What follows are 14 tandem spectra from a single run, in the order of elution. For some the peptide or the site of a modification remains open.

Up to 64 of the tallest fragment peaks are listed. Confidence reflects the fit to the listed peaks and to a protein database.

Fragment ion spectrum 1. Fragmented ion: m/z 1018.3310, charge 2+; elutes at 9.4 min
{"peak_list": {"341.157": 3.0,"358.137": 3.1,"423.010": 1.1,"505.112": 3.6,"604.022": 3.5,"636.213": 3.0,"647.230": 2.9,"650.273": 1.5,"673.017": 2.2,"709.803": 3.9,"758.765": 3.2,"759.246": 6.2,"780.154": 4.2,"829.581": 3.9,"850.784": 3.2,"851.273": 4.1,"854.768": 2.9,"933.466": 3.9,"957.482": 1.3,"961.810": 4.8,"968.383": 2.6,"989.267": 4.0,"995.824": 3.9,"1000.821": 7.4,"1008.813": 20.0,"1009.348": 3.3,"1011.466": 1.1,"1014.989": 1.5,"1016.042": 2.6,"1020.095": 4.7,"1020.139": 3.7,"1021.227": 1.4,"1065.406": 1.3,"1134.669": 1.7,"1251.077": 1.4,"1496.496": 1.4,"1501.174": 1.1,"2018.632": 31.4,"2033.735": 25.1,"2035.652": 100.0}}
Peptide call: none found
Neutral mass: 2034.647 Da

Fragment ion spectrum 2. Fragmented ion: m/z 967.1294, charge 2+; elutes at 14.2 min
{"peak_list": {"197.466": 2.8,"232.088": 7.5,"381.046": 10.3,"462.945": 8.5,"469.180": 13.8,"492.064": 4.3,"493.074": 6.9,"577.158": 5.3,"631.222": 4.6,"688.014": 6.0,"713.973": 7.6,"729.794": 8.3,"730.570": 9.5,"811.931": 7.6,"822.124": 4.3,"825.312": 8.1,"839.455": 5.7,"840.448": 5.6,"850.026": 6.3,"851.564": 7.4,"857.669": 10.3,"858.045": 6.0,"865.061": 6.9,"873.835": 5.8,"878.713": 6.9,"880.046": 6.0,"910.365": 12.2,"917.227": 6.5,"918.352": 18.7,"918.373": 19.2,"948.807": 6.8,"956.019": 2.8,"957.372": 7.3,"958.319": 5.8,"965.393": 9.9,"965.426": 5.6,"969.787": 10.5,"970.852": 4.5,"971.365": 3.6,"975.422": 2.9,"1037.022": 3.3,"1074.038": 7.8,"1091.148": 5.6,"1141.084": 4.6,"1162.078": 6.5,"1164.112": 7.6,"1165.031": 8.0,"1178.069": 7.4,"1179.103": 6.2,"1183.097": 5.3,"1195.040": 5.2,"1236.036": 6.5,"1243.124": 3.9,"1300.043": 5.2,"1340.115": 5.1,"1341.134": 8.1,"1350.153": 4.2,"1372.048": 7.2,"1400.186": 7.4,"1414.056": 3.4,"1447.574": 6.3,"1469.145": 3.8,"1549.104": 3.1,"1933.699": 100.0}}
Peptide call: unassigned
Neutral mass: 1932.244 Da

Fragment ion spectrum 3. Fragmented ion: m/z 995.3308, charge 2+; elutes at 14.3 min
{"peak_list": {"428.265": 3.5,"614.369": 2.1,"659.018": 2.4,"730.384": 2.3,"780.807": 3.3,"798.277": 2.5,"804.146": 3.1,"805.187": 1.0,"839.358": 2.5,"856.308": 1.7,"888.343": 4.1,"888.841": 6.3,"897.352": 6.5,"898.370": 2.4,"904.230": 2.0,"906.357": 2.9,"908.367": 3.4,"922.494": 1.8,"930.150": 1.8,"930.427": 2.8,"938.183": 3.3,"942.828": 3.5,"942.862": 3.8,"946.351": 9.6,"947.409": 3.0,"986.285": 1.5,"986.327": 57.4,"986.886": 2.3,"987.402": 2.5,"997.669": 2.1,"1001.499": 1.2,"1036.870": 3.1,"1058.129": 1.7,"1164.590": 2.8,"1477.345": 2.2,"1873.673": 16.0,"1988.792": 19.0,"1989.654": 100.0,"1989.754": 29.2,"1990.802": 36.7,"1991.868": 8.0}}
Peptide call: not identified
Neutral mass: 1988.647 Da

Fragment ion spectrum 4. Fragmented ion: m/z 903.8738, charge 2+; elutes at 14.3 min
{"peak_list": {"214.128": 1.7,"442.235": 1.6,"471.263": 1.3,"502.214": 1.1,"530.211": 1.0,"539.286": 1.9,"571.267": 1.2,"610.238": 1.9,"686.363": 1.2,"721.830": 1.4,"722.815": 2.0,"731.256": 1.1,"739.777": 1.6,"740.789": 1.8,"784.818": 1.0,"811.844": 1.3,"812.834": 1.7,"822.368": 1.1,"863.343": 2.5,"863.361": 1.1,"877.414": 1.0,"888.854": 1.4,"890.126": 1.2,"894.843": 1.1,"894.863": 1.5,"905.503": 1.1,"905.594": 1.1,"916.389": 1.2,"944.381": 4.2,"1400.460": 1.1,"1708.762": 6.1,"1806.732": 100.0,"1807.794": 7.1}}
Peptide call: no peptide assigned
Neutral mass: 1805.733 Da

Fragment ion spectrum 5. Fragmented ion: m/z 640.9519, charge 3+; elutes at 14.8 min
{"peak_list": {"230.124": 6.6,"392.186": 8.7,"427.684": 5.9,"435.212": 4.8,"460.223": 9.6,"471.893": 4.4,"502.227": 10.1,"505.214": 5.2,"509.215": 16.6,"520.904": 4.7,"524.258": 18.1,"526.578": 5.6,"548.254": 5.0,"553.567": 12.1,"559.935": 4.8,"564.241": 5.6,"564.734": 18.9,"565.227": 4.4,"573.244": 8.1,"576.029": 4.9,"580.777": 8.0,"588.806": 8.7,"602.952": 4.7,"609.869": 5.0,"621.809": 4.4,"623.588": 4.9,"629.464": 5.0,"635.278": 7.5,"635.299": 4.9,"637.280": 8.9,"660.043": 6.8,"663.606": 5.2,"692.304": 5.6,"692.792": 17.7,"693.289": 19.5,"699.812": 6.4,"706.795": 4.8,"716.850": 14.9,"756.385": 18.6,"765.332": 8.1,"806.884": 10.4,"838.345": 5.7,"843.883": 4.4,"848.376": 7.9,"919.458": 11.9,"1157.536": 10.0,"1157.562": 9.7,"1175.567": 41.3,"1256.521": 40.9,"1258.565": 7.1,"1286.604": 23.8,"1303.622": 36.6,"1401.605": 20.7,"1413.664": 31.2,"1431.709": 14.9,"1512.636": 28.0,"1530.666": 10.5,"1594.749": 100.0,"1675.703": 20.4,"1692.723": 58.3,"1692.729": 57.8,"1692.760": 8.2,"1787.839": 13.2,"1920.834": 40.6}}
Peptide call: not identified
Neutral mass: 1919.834 Da

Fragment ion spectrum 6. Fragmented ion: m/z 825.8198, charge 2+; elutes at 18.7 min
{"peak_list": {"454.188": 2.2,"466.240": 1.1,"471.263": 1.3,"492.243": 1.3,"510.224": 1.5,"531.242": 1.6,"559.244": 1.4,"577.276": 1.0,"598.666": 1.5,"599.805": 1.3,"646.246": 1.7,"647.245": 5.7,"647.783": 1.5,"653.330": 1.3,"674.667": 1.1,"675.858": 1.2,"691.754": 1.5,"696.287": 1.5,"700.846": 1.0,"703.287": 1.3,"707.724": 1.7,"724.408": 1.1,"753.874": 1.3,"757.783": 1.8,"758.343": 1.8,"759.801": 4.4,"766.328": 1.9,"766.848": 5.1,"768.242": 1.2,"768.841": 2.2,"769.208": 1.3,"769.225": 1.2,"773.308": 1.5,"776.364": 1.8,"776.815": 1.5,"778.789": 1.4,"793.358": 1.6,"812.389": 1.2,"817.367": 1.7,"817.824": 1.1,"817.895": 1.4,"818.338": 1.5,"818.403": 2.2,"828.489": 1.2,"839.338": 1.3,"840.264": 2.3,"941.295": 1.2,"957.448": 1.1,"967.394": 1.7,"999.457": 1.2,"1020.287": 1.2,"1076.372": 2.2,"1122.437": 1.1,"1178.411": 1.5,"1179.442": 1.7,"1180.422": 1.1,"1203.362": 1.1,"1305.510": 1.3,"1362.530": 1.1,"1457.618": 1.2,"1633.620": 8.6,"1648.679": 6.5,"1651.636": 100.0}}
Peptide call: not identified
Neutral mass: 1649.625 Da

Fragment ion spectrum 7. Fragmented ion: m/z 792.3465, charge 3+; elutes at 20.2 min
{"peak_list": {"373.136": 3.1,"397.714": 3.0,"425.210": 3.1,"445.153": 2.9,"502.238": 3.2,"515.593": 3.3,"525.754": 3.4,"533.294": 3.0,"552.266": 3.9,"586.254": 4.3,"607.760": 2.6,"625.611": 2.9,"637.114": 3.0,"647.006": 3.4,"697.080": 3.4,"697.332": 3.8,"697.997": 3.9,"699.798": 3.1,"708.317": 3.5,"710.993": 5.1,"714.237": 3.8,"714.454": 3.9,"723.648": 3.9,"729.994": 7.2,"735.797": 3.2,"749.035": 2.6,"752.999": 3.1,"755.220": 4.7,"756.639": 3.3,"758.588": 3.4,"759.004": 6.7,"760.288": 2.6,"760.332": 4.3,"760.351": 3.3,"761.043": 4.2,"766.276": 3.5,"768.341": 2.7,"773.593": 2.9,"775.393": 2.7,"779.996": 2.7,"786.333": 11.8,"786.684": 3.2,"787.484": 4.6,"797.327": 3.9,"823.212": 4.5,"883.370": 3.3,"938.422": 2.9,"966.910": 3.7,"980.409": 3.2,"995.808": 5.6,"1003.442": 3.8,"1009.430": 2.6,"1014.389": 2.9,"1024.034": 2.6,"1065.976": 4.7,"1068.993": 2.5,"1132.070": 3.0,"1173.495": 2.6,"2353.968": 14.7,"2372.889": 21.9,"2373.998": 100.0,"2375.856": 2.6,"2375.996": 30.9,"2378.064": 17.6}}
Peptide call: no peptide assigned
Neutral mass: 2374.018 Da

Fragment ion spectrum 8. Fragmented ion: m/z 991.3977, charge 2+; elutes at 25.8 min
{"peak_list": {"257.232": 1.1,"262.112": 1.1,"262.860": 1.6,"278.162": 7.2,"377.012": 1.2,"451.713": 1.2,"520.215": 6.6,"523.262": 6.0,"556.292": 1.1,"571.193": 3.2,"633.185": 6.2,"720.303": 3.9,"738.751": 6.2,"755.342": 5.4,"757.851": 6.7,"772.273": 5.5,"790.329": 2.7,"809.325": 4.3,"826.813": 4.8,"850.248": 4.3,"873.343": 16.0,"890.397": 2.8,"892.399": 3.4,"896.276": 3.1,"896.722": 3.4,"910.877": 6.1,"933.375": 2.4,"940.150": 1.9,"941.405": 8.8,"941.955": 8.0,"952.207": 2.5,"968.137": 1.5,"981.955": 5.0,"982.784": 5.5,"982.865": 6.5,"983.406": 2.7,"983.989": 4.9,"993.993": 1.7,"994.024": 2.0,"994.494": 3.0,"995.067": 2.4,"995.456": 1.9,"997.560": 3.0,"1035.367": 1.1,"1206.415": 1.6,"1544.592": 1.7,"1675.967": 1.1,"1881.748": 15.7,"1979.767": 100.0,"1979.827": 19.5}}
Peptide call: no peptide assigned
Neutral mass: 1980.781 Da

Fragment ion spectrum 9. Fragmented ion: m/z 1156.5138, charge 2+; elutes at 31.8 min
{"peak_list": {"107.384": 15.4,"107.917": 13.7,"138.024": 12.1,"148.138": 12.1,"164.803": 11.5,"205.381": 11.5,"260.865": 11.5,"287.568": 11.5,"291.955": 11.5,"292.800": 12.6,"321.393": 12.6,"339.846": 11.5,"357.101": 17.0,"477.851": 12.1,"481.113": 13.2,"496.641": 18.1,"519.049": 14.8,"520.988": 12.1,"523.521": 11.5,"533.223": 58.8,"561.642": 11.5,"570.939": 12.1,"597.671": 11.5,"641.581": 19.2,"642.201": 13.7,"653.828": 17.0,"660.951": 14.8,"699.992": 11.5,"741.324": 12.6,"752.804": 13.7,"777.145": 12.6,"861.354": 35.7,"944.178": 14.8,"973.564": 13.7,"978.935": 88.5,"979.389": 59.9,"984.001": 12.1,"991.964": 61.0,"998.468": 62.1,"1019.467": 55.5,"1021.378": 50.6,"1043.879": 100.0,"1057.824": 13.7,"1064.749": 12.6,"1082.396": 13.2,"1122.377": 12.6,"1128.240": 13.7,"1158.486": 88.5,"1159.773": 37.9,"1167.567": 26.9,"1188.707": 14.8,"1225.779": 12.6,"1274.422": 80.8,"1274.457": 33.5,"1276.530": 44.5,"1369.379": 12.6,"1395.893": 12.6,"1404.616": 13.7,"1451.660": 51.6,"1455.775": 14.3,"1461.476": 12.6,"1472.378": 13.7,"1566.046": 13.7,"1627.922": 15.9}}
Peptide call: no peptide assigned
Neutral mass: 2311.013 Da

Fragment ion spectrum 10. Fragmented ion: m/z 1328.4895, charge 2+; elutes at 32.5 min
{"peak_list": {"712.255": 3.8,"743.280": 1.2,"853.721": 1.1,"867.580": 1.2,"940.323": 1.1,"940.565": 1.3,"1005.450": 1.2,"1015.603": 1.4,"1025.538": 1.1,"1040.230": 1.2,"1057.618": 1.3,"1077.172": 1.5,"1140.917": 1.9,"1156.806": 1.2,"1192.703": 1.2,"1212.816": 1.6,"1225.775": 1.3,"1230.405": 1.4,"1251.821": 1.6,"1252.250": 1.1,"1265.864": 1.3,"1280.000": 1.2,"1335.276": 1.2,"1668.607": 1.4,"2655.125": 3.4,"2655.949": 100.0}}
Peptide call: unassigned
Neutral mass: 2654.964 Da

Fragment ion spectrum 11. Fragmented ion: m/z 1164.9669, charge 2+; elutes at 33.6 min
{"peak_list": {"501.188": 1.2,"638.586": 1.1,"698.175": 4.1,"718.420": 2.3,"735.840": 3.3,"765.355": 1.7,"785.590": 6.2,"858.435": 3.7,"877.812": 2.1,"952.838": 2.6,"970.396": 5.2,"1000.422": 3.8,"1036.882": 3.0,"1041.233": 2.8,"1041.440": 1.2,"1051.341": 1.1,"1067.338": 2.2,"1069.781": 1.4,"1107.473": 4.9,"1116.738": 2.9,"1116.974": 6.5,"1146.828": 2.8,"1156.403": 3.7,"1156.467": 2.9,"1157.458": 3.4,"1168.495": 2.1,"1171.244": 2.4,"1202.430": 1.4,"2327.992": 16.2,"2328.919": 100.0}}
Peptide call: no peptide assigned
Neutral mass: 2327.919 Da

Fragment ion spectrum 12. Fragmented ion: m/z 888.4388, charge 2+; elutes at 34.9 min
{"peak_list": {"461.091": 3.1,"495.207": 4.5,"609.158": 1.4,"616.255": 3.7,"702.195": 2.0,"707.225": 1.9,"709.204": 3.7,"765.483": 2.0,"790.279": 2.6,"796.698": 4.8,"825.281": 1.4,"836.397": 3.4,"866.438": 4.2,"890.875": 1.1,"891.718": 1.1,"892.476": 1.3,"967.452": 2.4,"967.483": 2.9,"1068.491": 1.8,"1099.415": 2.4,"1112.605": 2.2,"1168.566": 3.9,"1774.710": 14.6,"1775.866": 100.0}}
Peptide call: none found
Neutral mass: 1774.863 Da

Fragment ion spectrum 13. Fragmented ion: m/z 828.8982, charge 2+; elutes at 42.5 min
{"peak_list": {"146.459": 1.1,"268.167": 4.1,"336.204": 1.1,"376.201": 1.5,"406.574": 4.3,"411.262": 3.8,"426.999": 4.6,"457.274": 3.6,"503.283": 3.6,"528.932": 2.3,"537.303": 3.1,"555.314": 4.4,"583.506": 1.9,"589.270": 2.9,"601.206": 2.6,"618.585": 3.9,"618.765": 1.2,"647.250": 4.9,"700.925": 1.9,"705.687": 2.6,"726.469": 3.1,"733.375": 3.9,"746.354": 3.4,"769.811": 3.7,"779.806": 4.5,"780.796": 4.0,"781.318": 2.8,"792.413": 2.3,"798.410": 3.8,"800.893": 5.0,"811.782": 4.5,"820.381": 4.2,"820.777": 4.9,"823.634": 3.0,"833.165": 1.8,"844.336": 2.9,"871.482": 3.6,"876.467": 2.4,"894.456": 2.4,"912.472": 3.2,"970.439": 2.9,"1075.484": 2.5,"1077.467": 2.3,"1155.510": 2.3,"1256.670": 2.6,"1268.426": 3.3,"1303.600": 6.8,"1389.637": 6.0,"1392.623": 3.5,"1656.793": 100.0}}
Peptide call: no reliable match
Neutral mass: 1655.782 Da

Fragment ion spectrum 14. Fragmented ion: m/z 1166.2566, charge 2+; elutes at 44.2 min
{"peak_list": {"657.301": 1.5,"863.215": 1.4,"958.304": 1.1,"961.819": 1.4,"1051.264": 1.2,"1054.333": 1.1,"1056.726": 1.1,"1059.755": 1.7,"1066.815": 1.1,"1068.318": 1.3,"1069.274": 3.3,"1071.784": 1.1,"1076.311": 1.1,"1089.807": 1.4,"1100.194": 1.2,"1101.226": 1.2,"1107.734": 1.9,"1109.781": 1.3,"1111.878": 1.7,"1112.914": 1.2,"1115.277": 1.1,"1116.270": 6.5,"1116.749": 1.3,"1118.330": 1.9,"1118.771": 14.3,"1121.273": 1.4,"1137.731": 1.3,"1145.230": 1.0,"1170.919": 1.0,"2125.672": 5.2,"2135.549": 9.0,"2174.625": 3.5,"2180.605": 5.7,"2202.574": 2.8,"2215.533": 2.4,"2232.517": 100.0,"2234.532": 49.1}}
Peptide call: unidentified
Neutral mass: 2330.499 Da

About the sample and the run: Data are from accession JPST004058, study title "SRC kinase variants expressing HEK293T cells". Origin (species): Homo sapiens. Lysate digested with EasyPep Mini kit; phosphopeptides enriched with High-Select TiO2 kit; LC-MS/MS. Sample conditions: strain: HEK293T; material: cell lysate; extract: TiO2 phosphopeptide enrichment. Peptides were produced with trypsin as the protease.